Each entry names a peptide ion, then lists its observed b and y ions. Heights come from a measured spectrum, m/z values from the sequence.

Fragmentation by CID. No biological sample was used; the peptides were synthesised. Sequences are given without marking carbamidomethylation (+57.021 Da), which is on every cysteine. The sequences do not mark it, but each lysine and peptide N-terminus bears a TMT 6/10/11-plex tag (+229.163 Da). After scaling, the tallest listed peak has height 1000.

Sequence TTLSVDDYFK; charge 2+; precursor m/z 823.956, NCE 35
331.218,100 "b1" / 376.276,230 "y1" / 432.266,160 "b2" / 523.344,180 "y2" / 545.350,190 "b3"
632.382,220 "b4" / 686.407,1000 "y3" / 731.450,100 "b5" / 801.434,650 "y4" / 846.477,480 "b6"
916.461,230 "y5" / 961.504,800 "b7" / 1015.530,130 "y6" / 1102.562,310 "y7" / 1124.567,110 "b8"
1215.646,100 "y8" / 1271.636,80 "b9" / 1316.694,120 "y9"

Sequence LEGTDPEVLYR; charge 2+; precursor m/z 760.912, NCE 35
343.254,50 "b1" / 472.297,70 "b2" / 529.318,20 "b3" / 550.335,120 "y4" / 630.366,40 "b4"
679.377,10 "y5" / 745.393,1000 "b5" / 776.430,1000 "y6" / 891.457,10 "y7" / 971.488,70 "b7"
1049.526,60 "y9" / 1070.557,30 "b8" / 1178.569,40 "y10" / 1183.641,20 "b9" / 1346.704,20 "b10"

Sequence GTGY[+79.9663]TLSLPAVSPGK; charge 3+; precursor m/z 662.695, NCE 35
265.679,60 "y3^2" / 287.192,10 "b1" / 309.195,30 "y4^2" / 358.729,20 "y5^2" / 376.276,220 "y1"
394.247,10 "y6^2" / 433.297,140 "y2" / 442.774,570 "y7^2" / 445.261,10 "b3" / 499.316,110 "y8^2"
530.350,1000 "y3" / 542.832,190 "y9^2" / 599.374,60 "y10^2" / 617.382,650 "y4" / 649.898,90 "y11^2"
688.290,30 "b4" / 716.450,120 "y5" / 771.413,10 "y12^2" / 787.488,30 "y6" / 789.338,30 "b5"
799.923,20 "y13^2" / 850.447,10 "y14^2" / 884.540,220 "y7" / 902.422,70 "b6" / 989.454,70 "b7"
1084.656,210 "y9" / 1102.538,580 "b8" / 1369.697,20 "b11"

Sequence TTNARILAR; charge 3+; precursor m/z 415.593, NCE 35
175.119,290 "y1" / 180.124,10 "y3^2" / 236.666,20 "y4^2" / 246.156,150 "y2" / 314.716,40 "y5^2"
331.218,90 "b1" / 350.235,80 "y6^2" / 359.240,400 "y3" / 387.227,570 "b5^2" / 407.256,90 "y7^2"
432.266,140 "b2" / 443.769,130 "b6^2" / 457.780,100 "y8^2" / 472.324,600 "y4" / 500.311,440 "b7^2"
535.830,1000 "b8^2" / 546.308,730 "b3" / 617.346,120 "b4" / 914.553,10 "y8"

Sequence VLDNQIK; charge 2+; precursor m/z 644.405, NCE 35
329.239,260 "b1" / 376.276,290 "y1" / 442.323,150 "b2" / 489.360,160 "y2" / 557.350,1000 "b3"
617.418,60 "y3" / 671.393,60 "b4" / 731.461,900 "y4" / 799.451,190 "b5" / 846.488,230 "y5"
912.535,180 "b6" / 959.572,340 "y6"

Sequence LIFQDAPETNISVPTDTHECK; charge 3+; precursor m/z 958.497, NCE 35
343.254,30 "b1" / 376.276,40 "y1" / 401.708,40 "y4^2" / 452.231,80 "y5^2" / 456.338,50 "b2"
509.745,20 "y6^2" / 536.306,130 "y2" / 603.407,60 "b3" / 608.795,640 "y8^2" / 658.329,40 "y9^2"
665.349,120 "y3" / 701.845,50 "y10^2" / 731.465,70 "b4" / 758.387,30 "y11^2" / 802.408,80 "y4"
815.409,20 "y12^2" / 846.492,280 "b5" / 865.933,10 "y13^2" / 903.456,80 "y5" / 917.529,790 "b6"
978.980,30 "y15^2" / 1014.582,170 "b7" / 1018.482,20 "y6" / 1072.012,10 "y17^2" / 1119.530,30 "y7"
1143.625,110 "b8" / 1169.592,40 "b19^2" / 1216.583,1000 "y8" / 1244.672,60 "b9" / 1266.118,10 "y20^2"
1315.651,60 "y9" / 1358.715,70 "b10" / 1402.683,100 "y10" / 1471.799,40 "b11" / 1558.831,30 "b12"
1657.900,90 "b13"